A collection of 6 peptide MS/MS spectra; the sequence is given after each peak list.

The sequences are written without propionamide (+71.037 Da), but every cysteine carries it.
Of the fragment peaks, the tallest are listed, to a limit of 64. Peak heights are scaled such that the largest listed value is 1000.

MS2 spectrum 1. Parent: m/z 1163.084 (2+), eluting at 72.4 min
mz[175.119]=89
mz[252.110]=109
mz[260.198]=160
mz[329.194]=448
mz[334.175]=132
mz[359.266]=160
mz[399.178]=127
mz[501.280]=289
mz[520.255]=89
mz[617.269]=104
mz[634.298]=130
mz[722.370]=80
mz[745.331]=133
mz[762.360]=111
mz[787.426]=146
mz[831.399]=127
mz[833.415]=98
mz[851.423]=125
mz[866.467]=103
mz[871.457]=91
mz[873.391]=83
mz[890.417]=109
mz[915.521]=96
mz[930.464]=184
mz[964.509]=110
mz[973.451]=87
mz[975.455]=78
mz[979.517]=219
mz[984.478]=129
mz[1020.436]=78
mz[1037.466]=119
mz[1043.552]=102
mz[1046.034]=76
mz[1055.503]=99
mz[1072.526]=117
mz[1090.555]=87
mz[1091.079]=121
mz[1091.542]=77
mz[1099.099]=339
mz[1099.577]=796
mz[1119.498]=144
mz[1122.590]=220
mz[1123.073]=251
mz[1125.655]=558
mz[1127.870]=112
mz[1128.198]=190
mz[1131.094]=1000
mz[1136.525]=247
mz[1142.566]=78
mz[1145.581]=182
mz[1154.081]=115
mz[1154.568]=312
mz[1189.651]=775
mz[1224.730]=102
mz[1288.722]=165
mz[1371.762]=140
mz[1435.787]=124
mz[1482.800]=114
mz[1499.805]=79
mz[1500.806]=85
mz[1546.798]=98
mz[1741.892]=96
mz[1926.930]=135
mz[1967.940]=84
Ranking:
  LGYWNQQM(ox)VPIKEM(ox)TDVLK (99%)
Elemental formula: C104H165N25O31S2 | Monoisotopic mass: 2324.1545 Da | Measured neutral mass: 2324.153 Da
Fragment ions: 1131.094 is p-CH4SO 2+, 1189.651 is y10, 1125.655 is y10-CH4SO, 1154.568 is p-NH3 2+, 1136.525 is b9, 979.517 is y8, 1288.722 is y11, 359.266 is y3, 260.198 is y2, 787.426 is y7-CH4SO, 1119.498 is b9-NH3, 1371.762 is y12-CH4SO, 745.331 is b6-NH3, 334.175 is b3, 634.298 is b5, 851.423 is y7, 1037.466 is b8, 1072.526 is b9-CH4SO, 1154.081 is p-H2O 2+, 762.360 is b6, 890.417 is b7, 617.269 is b5-NH3, 1224.730 is y11-CH4SO, 833.415 is y7-H2O, 1546.798 is y13-NH3, 915.521 is y8-CH4SO, 520.255 is b4, 973.451 is b8-CH4SO, 873.391 is b7-NH3, 722.370 is y6, 975.455 is b16-NH3 2+, 1020.436 is b8-NH3

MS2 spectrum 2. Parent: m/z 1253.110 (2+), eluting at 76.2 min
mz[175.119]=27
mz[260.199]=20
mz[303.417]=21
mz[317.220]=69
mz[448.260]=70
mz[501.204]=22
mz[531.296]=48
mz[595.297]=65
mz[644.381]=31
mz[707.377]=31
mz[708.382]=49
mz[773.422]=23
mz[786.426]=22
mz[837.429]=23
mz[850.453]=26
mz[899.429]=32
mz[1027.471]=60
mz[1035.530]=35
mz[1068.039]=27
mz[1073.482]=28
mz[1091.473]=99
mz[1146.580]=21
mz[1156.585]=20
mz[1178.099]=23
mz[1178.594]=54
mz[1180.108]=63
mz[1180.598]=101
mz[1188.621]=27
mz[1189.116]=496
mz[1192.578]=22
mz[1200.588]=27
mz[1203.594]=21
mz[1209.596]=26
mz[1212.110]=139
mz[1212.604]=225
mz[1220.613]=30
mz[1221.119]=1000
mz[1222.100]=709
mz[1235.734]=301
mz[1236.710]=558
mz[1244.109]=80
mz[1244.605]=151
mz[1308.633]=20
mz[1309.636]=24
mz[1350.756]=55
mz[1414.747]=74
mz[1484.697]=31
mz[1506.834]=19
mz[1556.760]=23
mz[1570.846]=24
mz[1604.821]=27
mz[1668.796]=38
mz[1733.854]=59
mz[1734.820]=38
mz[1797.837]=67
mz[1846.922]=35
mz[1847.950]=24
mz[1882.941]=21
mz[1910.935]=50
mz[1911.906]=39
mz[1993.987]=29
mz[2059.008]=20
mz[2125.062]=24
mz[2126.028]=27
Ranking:
  EIEM(ox)ASEERPPAQALEIM(ox)MGLK (85%)
Elemental formula: C105H177N27O37S3 | Monoisotopic mass: 2504.1961 Da | Measured neutral mass: 2504.205 Da
Fragment ions: 1221.119 is p-CH4SO 2+, 1244.605 is p-NH3 2+, 1091.473 is b9, 1244.109 is p-H2O 2+, 1414.747 is y13, 448.260 is y4, 317.220 is y3, 1797.837 is b16, 595.297 is y5, 1027.471 is b9-CH4SO, 1350.756 is y13-CH4SO, 1910.935 is b17, 708.382 is y6, 531.296 is y5-CH4SO, 1668.796 is b15, 1846.922 is b17-CH4SO, 899.429 is b16 2+, 644.381 is y6-CH4SO, 850.453 is y15 2+, 1570.846 is y14, 773.422 is y7-CH4SO, 837.429 is y7, 501.204 is b4-H2O, 1882.941 is a17, 260.199 is y2

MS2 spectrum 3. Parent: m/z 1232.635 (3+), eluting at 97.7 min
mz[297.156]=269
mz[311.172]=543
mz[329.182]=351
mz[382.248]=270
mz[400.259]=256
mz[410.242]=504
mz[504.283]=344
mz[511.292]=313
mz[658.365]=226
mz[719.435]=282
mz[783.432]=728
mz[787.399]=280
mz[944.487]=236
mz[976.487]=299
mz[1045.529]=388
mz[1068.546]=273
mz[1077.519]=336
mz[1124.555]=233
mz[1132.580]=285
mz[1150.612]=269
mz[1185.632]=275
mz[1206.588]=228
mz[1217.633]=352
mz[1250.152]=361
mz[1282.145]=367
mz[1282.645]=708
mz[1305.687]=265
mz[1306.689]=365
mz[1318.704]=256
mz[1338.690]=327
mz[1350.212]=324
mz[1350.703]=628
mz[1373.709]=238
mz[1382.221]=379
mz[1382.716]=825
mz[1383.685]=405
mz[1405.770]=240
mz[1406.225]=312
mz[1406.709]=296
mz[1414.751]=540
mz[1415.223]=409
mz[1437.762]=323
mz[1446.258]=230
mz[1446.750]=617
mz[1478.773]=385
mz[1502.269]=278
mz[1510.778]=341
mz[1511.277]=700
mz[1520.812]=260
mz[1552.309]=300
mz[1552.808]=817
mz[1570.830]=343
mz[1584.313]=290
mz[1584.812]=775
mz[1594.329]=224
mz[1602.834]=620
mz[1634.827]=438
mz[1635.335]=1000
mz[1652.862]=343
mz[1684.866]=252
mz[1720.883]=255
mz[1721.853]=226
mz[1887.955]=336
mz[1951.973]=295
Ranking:
  GIGTVTFEQSIEAVQAISM(ox)FNGQLLFDRPM(ox)HVK (90%)
Elemental formula: C164H259N43O50S2 | Monoisotopic mass: 3694.8487 Da | Measured neutral mass: 3694.883 Da
Fragment ions: 1635.335 is y28 2+ 13C, 1382.716 is y11-NH3, 1552.808 is y13-H2O, 1584.812 is y27 2+ 13C, 783.432 is y6, 1282.645 is y22 2+ 13C, 1511.277 is y26 2+ 13C, 1350.703 is y24-CH4SO 2+ 13C, 1602.834 is y28-CH4SO 2+, 1446.750 is y25 2+ 13C, 311.172 is b4-H2O, 1414.751 is b14-H2O, 410.242 is b5-H2O, 1634.827 is y28 2+, 1045.529 is y8, 1478.773 is y26-CH4SO 2+, 1382.221 is y24 2+, 1282.145 is y22 2+, 1250.152 is y22-CH4SO 2+, 1217.633 is y21 2+, 329.182 is b4, 1570.830 is y13, 1510.778 is y26 2+, 1338.690 is y23 2+, 1350.212 is y24-CH4SO 2+, 511.292 is b6-H2O, 1552.309 is y27-CH4SO 2+, 976.487 is y16 2+, 1951.973 is y16, 1584.313 is y27 2+, 1132.580 is y19 2+, 719.435 is y6-CH4SO, 787.399 is b8-H2O, 1502.269 is y26-NH3 2+, 1185.632 is y21-CH4SO 2+, 1068.546 is y18 2+, 1373.709 is y24-NH3 2+, 944.487 is y16-CH4SO 2+, 1446.258 is y25 2+, 658.365 is b7-H2O

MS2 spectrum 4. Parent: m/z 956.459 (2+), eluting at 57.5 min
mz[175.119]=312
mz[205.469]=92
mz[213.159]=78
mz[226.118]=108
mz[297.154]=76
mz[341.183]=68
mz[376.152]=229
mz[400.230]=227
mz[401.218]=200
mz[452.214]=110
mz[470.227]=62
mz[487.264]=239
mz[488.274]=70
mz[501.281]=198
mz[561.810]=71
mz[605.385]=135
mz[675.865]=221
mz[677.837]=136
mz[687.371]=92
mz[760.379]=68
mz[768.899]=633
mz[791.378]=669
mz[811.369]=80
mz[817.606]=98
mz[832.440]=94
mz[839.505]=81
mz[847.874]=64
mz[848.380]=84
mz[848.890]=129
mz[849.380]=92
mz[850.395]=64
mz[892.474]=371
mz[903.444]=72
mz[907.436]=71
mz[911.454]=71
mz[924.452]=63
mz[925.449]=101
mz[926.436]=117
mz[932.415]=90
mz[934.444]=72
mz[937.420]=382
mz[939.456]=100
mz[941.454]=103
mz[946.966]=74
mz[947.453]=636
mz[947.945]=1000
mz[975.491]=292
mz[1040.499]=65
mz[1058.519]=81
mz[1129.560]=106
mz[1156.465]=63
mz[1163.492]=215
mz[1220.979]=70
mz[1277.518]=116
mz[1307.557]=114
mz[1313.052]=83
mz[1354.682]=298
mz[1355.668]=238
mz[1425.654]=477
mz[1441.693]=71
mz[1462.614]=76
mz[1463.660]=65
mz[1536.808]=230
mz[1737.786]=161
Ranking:
  KSDRPVYEGPSMFGGER (90%)
Elemental formula: C82H126N24O27S | Monoisotopic mass: 1910.8945 Da | Measured neutral mass: 1910.903 Da
Fragment ions: 947.945 is p-NH3 2+, 791.378 is y14 2+, 947.453 is p-H2O 2+, 1425.654 is y13, 937.420 is y9, 175.119 is y1, 975.491 is b8, 487.264 is b4, 1737.786 is b16, 848.890 is y15 2+, 1129.560 is b10

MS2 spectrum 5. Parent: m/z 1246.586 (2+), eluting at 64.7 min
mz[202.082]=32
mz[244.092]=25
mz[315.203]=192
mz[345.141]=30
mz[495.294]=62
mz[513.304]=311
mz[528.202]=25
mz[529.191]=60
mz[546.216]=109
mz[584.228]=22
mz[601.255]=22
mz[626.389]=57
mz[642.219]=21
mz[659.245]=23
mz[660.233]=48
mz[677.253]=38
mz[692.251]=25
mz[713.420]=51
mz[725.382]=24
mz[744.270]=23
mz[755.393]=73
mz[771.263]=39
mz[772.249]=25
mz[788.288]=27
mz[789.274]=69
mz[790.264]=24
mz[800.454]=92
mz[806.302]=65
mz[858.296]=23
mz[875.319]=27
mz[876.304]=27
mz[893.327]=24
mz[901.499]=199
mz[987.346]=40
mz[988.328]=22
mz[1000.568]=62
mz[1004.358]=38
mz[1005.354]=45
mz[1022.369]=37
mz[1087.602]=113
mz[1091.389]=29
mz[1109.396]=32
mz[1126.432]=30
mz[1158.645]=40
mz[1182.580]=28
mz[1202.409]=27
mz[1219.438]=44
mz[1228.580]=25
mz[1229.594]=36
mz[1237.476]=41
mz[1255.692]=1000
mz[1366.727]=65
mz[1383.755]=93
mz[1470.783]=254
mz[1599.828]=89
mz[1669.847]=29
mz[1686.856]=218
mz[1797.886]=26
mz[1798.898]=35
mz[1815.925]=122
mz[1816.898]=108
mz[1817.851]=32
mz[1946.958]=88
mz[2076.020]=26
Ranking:
  NSTNEMESESQPASVTSSLPTPAK (99%)
Elemental formula: C101H166N28O43S | Monoisotopic mass: 2491.1384 Da | Measured neutral mass: 2491.157 Da
Fragment ions: 1255.692 is y13, 513.304 is y5, 1470.783 is y15, 1686.856 is y17, 901.499 is y9, 315.203 is y3, 1087.602 is y11, 546.216 is b5, 1383.755 is y14, 800.454 is y8, 1599.828 is y16, 1946.958 is y19, 789.274 is b7-NH3, 806.302 is b7, 1366.727 is y14-NH3, 495.294 is y5-H2O, 1000.568 is y10, 529.191 is b5-NH3, 626.389 is y6, 713.420 is y7, 660.233 is b6-NH3, 1005.354 is b9-NH3, 1237.476 is b11, 1158.645 is y12, 1004.358 is b9-H2O, 677.253 is b6, 1022.369 is b9, 1798.898 is y18-H2O 13C, 202.082 is b2, 345.141 is internal-TNE, 1091.389 is b10-H2O, 788.288 is b7-H2O, 875.319 is b8-H2O, 876.304 is b8-NH3, 1797.886 is y18-H2O, 244.092 is internal-NE, 528.202 is b5-H2O, 893.327 is b8, 659.245 is b6-H2O

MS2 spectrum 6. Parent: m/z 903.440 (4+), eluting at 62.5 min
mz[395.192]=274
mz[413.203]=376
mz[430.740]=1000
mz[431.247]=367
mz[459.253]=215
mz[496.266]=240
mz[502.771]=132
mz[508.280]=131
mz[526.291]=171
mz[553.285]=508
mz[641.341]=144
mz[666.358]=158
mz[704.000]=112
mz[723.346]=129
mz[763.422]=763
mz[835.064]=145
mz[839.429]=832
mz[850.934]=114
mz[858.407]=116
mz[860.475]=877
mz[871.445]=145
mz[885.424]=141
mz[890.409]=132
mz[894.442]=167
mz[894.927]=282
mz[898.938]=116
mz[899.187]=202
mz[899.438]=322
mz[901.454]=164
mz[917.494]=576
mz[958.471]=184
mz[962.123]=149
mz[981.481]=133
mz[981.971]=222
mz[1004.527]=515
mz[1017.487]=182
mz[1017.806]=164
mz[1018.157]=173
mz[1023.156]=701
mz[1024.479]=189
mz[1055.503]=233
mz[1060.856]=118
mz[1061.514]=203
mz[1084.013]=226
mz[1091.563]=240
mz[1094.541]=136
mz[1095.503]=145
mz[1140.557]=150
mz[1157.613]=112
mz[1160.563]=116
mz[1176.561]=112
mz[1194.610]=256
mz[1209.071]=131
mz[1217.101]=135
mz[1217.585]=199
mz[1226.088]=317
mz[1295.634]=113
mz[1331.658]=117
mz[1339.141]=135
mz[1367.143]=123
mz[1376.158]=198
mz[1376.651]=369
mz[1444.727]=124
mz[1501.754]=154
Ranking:
  ESLTLPSHSLEHLGPPHGGGGGGGSNSSSGPPLGPSHR (90%)
Elemental formula: C152H236N50O53 | Monoisotopic mass: 3609.7309 Da | Measured neutral mass: 3609.731 Da
Fragment ions: 430.740 is y8 2+, 860.475 is y8, 839.429 is b16-H2O 2+, 763.422 is y7, 1023.156 is y33 3+, 917.494 is y9, 1004.527 is y10, 553.285 is y5, 413.203 is b4-H2O, 1376.651 is b30 2+ 13C, 899.438 is p-NH3 4+ 13C, 1194.610 is b11, 496.266 is y4, 1091.563 is y11, 1055.503 is y24 2+, 1084.013 is y25 2+, 459.253 is y9 2+, 899.187 is p-NH3 4+, 1376.158 is b30 2+, 526.291 is b5-H2O, 666.358 is y6, 1501.754 is b14, 1140.557 is y26 2+, 641.341 is b6, 1094.541 is y35 3+, 1217.101 is b26 2+, 1339.141 is b29-NH3 2+, 502.771 is y10 2+, 1209.071 is y27 2+, 1444.727 is b13, 1367.143 is b30-H2O 2+, 1060.856 is y34 3+, 1331.658 is b12, 898.938 is p-H2O 4+, 1160.563 is y12-H2O, 704.000 is y24 3+

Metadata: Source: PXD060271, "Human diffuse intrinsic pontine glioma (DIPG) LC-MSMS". The specimen is from Homo sapiens. The peptides result from digestion with trypsin. Mass spectrometer Q Exactive HF, fragmentation HCD.